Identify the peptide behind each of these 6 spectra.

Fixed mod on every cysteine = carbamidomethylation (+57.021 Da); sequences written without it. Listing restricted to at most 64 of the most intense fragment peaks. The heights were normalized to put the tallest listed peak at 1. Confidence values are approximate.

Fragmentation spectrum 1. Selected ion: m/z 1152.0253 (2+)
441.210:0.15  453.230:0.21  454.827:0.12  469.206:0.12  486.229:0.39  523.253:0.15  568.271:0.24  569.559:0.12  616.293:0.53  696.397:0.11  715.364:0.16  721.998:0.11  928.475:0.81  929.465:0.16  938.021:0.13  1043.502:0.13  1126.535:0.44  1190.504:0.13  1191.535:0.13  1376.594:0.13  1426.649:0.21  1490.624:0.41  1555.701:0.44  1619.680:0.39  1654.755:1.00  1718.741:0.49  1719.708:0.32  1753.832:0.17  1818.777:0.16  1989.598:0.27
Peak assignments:
y3 453.230
y4 616.293
y5 715.364
y7 928.475
y8 1043.502
y11 1376.594
y12 1490.624
y13 1619.680
y14 1718.741
b5 486.229
y9-CH4SO 1126.535
y12-CH4SO 1426.649
y14-CH4SO 1654.755
y15-CH4SO 1753.832
b5-NH3 469.206
b6-NH3 568.271
Top candidate: GNSNLVVENADM[Oxidation]N[Deamidated]NVVYMFR - 90%; GNSNLVVENADM[Oxidation]NN[Deamidated]VVYMFR - 10%
Localization is not certain.
Mods: oxidation on M12 and deamidation on N13; Calculated monoisotopic mass: 2302.0358 Da

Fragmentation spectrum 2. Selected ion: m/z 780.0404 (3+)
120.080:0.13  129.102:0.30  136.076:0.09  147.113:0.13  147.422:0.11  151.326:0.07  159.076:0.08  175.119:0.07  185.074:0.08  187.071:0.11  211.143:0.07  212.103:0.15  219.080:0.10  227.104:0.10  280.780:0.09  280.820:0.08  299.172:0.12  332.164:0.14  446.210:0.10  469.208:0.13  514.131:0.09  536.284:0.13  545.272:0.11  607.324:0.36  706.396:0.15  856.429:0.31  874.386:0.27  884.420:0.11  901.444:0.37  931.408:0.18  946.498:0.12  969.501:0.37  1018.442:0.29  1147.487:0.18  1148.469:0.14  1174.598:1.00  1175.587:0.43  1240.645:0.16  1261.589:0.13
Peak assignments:
y1 147.113
y4 536.284
y5 607.324
y6 706.396
y10 1174.598
b3 299.172
b4 446.210
b5 545.272
b8 901.444
y1-H2O 129.102
b8-NH3 884.420
internal ALM[Oxidation] 332.164
internal PNEQ 469.208
imm. F 120.080
Top candidate: NALM[Oxidation]VLNEMMPNEQVANQFK via the M+1 peak - 90%
Mods: oxidation on M4; Calculated monoisotopic mass: 2336.0963 Da

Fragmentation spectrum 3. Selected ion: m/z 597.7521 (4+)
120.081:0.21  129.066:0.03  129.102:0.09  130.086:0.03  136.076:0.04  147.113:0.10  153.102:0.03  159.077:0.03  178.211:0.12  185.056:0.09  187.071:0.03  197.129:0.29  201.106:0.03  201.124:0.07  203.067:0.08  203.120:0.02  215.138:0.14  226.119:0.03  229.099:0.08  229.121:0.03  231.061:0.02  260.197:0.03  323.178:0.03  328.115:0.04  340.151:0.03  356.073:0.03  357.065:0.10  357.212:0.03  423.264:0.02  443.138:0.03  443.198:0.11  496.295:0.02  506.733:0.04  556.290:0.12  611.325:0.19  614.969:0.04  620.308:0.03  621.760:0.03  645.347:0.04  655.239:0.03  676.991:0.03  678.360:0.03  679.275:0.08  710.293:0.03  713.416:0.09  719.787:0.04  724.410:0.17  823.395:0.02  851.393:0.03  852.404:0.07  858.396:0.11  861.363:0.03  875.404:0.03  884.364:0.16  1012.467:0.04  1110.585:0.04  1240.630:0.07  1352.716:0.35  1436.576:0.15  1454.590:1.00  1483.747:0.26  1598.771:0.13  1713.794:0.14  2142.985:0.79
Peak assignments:
y1 147.113
y5 645.347
y5(2+) 323.178
y7 875.404
y8 1012.467
y8(2+) 506.733
y10(2+) 621.760
y11(2+) 679.275
y12 1454.590
b2 231.061
b3 328.115
y1-H2O 129.102
y1-NH3 130.086
y12-H2O 1436.576
b6-H2O 655.239
a2 203.067
internal DPMV 443.198
imm. F 120.081
Top candidate: DDPMVDLFPDDDHDDNRNNK via the M+1 peak - 90%
Mods: none; Calculated monoisotopic mass: 2385.9768 Da

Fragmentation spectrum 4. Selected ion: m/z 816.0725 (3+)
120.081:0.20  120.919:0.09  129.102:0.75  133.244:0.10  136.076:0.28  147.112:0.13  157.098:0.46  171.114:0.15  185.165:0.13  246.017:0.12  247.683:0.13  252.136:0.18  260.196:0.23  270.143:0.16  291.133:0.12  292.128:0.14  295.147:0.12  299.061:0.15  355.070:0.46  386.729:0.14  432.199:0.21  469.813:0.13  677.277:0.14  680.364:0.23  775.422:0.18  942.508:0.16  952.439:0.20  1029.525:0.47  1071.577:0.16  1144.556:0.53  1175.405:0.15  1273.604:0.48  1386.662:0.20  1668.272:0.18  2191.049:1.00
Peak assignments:
y1 147.112
y2 260.196
y5 680.364
y7 942.508
y8 1029.525
y9 1144.556
y10 1273.604
y11 1386.662
y18 2191.049
b2 157.098
y15-H2O(2+) 952.439
a2 129.102
internal PTA-H2O 252.136
internal PTA 270.143
internal YQ 292.128
internal PTAYED 677.277
imm. Y 136.076
Top candidate: GVVPTAYEDKLEN[Deamidated]SYVYQELK - 99%
Mods: deamidation on N13; Calculated monoisotopic mass: 2445.1951 Da

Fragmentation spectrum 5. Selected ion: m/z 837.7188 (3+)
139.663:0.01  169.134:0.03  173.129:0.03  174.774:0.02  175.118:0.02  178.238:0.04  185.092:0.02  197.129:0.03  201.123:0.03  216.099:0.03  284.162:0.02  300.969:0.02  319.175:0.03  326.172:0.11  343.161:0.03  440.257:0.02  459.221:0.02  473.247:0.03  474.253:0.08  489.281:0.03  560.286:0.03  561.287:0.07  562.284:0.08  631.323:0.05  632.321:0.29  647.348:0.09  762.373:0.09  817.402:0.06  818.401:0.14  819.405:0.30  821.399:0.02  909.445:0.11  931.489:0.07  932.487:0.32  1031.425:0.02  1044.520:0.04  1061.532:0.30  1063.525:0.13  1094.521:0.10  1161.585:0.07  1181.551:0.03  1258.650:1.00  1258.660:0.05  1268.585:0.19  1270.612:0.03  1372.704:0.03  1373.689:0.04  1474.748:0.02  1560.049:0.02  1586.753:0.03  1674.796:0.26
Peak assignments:
y1 175.118
y3 319.175
y5 489.281
y7 647.348
y8 762.373
y9 909.445
y11 1094.521
y12 1181.551
y13 1268.585
b3 343.161
b10 1031.425
Top candidate: INDMN[Deamidated]GQADALVSSGQFDSAGIGSR - 85%; something unlisted - 15%
Mods: deamidation on N5; Calculated monoisotopic mass: 2510.1343 Da

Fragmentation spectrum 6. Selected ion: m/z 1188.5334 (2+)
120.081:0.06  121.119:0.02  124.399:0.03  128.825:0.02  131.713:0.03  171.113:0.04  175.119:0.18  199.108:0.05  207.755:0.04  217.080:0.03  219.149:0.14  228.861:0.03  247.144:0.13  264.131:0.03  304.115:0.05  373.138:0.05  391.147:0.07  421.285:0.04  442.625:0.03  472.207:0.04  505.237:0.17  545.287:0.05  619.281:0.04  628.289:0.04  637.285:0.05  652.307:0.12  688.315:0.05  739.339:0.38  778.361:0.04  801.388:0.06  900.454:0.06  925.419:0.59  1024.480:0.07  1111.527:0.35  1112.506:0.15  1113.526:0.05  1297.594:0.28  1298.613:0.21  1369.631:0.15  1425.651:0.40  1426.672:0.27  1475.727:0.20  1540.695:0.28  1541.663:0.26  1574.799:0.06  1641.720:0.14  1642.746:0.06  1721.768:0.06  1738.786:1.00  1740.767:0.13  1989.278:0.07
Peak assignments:
y1 175.119
y4 505.237
y5 652.307
y6 739.339
y7 925.419
y8 1024.480
y9 1111.527
y10 1297.594
y12 1425.651
y13 1540.695
y14 1641.720
y15 1738.786
b2 247.144
b6 637.285
y15-NH3 1721.768
b6-H2O 619.281
a2 219.149
internal TP-CO 171.113
internal TP 199.108
internal SDT 304.115
internal SSDT 391.147
imm. F 120.081
Top candidate: VFSSDTPTN[Deamidated]GAWSVWSFSQDR via the M+1 peak - 90%
Mods: deamidation on N9; Calculated monoisotopic mass: 2374.0502 Da

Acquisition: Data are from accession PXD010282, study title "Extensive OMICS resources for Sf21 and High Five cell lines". The study's record names Spodoptera frugiperda and Trichoplusia ni. The sample was digested using trypsin. The peak lists were processed by MaxQuant, which moves fragments of known charge to their 1+ m/z.